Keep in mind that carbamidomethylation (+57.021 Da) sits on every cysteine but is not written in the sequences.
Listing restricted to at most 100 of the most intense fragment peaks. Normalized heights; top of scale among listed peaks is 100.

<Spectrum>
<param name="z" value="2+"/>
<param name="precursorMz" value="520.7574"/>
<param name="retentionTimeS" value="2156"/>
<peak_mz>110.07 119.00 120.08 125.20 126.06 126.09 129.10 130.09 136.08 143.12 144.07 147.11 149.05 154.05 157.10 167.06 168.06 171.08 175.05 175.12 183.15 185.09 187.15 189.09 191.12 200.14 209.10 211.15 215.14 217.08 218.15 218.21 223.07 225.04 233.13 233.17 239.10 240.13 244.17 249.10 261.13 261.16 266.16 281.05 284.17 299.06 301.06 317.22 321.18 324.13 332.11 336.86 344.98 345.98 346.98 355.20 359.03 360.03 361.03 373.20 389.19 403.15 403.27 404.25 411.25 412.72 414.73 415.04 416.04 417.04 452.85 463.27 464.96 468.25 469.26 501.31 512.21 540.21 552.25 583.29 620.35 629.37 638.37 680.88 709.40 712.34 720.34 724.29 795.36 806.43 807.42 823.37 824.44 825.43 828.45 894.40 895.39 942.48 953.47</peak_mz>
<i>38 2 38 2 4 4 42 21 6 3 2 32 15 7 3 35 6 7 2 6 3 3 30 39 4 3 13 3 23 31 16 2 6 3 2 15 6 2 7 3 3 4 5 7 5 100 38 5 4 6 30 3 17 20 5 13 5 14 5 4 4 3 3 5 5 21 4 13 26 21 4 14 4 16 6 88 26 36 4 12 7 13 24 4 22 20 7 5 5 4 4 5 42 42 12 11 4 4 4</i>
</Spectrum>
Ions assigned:
110.07 → immonium H
129.10 → y_1-H2O
130.09 → y_1-NH3
147.11 → y_1
189.09 → a_2
200.14 → y_2-H2O
217.08 → b_2
218.15 → y_2
284.17 → internal PSV
317.22 → y_3
324.13 → internal DAH
332.11 → b_3
355.20 → y_7²⁺
403.15 → b_4
404.25 → y_4
412.72 → y_8²⁺
501.31 → y_5
512.21 → a_5
540.21 → b_5
620.35 → y_6-H2O
638.37 → y_6
709.40 → y_7
724.29 → b_7
806.43 → y_8-H2O
823.37 → b_8
824.44 → y_8
894.40 → b_9
953.47 → y_9
Possible identities: {"SEDAHPSVAK": "99%"}
Modifications: none | Chemical formula: C43H69N13O17 | Calculated monoisotopic mass: 1039.4934 Da | Mass error: +6.5 ppm | Intensity explained: 44% | Cleavages seen: 9 of 9 | Organism: Homo sapiens

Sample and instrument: Sampled organism(s): Homo sapiens. Fragmentation technique: HCD.